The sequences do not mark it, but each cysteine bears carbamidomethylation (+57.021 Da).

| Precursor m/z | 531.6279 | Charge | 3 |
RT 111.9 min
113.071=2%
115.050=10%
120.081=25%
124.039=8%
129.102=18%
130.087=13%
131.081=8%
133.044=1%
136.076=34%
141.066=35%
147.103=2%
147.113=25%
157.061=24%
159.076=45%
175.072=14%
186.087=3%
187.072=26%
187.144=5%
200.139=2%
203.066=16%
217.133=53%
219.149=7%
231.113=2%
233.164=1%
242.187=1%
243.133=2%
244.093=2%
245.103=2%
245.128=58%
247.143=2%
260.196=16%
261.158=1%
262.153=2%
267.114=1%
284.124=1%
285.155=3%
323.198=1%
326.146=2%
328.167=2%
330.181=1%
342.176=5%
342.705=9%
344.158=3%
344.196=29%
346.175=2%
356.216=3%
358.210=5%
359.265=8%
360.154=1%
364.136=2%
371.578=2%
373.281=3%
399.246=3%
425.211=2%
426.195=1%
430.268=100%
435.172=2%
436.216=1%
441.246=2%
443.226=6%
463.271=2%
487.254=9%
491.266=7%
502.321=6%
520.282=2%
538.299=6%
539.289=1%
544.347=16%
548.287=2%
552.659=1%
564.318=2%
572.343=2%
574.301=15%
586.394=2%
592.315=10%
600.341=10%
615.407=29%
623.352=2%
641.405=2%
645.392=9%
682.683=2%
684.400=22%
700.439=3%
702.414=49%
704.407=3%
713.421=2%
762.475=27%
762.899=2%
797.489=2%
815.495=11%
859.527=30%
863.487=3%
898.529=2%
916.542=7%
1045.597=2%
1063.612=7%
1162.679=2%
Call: GEPFVFTLGTGQVIK (0.99)
PTMs: none; Monoisotopic mass: 1591.8610 Da; Precursor mass error: +0.5 ppm; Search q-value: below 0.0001; Protein: peptidylprolyl isomerase (NEMVEDRAFT_v1g28706, A7S7R3); Residues: 62-76; Species: Nematostella vectensis
Ion assignments: y1 (147.113), y2 (260.196), y3 (359.265), y5 (544.347), y6 (645.392), y6²⁺ (323.198), y7 (702.414), y8 (815.495), y9 (916.542), y10 (1063.612), y11 (1162.679), b2 (187.072), b3 (284.124), y1-H2O (129.102), y1-NH3 (130.087), y2-H2O (242.187), y7-H2O (684.400), y7-H2O²⁺ (342.705), y8-H2O (797.489), y8-H2O²⁺ (399.246), y9-H2O (898.529), y10-H2O (1045.597), a2 (159.076), int(GQV) (285.155), int(GTGQ) (344.158), int(PFV) (344.196), int(PFVF) (491.266), int(PFVFT) (592.315), imm. F (120.081)
Another precursor seems to contribute: SDPFLELLK/2 at m/z 531.30, with b2 (203.066), y3 (373.281), y4 (502.321), y5 (615.407), y6 (762.475), y7 (859.527)

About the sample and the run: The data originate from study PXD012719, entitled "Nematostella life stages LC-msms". This sample is of Nematostella vectensis origin. Proteolysis was carried out with trypsin. Acquisition details: instrument Q Exactive, fragmentation HCD.